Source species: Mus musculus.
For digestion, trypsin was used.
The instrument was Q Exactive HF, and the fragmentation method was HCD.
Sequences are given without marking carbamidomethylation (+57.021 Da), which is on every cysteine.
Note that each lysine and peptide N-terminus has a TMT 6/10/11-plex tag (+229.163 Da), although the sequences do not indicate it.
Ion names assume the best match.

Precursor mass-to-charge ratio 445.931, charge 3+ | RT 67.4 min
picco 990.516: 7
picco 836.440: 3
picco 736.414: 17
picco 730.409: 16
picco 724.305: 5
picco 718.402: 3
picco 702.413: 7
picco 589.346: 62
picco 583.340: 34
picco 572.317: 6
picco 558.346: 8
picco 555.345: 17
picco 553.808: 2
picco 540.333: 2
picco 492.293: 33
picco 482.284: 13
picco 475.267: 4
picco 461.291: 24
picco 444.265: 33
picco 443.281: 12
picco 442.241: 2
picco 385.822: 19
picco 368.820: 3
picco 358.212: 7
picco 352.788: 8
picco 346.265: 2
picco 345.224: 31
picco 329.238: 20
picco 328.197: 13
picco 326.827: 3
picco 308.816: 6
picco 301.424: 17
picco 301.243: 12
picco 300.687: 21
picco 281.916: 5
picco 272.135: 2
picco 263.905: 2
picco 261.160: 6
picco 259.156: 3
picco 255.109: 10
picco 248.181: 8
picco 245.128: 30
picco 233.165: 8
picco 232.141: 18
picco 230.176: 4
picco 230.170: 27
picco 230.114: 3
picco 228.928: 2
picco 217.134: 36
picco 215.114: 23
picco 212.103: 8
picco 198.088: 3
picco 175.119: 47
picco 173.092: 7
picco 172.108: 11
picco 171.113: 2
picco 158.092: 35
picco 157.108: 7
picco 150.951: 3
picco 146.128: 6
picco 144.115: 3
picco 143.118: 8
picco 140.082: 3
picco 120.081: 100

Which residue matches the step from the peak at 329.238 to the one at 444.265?
The peaks are 115.027 apart, matching aspartate (D) with residue mass 115.027.

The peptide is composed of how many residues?
It contains 9 residues.

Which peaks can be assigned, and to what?
120.081 → immonium F
143.118 → internal-LG-28
157.108 → y1-18
158.092 → y1-17
171.113 → internal-LG
175.119 → y1
215.114 → y2-17
217.134 → internal-FP-28
230.170 → whole tag
232.141 → y2
233.165 → internal-FL-28
245.128 → internal-FP
261.160 → internal-FL
272.135 → internal-DR
300.687 → b3(2+)
301.243 → a1
328.197 → y3-17
329.238 → b1
345.224 → y3
358.212 → internal-PFL
444.265 → b2
475.267 → y4-17
492.293 → y4
572.317 → y5-17
583.340 → b3-17
589.346 → y5
730.409 → b4-17
736.414 → y6
990.516 → y8-17

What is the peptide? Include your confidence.
VDRFPFLGR
ID confidence: 99%

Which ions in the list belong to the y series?
y1, y2, y3, y4, y5 and y6.